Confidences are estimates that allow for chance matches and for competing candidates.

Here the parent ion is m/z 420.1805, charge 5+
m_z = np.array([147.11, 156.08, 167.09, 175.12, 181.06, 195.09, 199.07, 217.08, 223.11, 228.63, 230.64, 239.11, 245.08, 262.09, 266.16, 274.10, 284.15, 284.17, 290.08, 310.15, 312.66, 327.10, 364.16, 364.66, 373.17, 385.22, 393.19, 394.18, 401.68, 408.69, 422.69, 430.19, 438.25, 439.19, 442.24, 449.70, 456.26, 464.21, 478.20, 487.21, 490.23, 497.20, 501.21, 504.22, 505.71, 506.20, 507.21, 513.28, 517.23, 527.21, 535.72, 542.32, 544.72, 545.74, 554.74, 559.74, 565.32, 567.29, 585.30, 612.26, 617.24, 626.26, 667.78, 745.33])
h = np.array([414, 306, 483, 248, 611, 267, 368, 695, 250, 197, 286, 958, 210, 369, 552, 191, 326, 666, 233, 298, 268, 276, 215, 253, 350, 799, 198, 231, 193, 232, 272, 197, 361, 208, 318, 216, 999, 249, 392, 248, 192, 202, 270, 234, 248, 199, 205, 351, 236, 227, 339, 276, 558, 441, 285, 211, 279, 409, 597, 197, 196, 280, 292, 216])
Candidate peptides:
#1 DEYERH[Carbamidomethyl]NSYTC[Carbamidomethyl]EATHK [very weak]
#2 DEYE[Carbamidomethyl]RHNSYTC[Carbamidomethyl]EATHK [very weak]
#3 [Carbamidomethyl]-DEYERHNSYTC[Carbamidomethyl]EATHK [very weak]
Explained peaks, taking the likeliest candidate:
147.11 → y1
217.08 → a2
228.63 → y4^2
239.11 → TH internal
245.08 → b2
262.09 → TC[Carbamidomethyl] internal
266.16 → y2-H2O
284.15 → y5-H2O^2
284.17 → y2
290.08 → C[Carbamidomethyl]E internal
310.15 → ATH internal
364.16 → y6-H2O^2
364.66 → y6-NH3^2
373.17 → y6^2
385.22 → y3
438.25 → y4-H2O
439.19 → EATH internal
456.26 → y4
501.21 → b7^2
535.72 → b8-H2O^2
544.72 → b8^2
567.29 → y5-H2O
585.30 → y5
617.24 → b9-H2O^2
626.26 → b9^2
667.78 → b10-H2O^2
745.33 → y6

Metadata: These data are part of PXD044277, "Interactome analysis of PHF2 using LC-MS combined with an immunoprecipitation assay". Sample source (organism): Homo sapiens. Conditions of this sample: strain: HepG2; material: cells; genotype: overexpression of Flag/SBP-tagged PHF2; extract: anti-Flag affinity pull-down; treatment: bait: Flag/SBP-PHF2. The proteins underwent trypsin digestion. Run on Q Exactive, fragmented with HCD.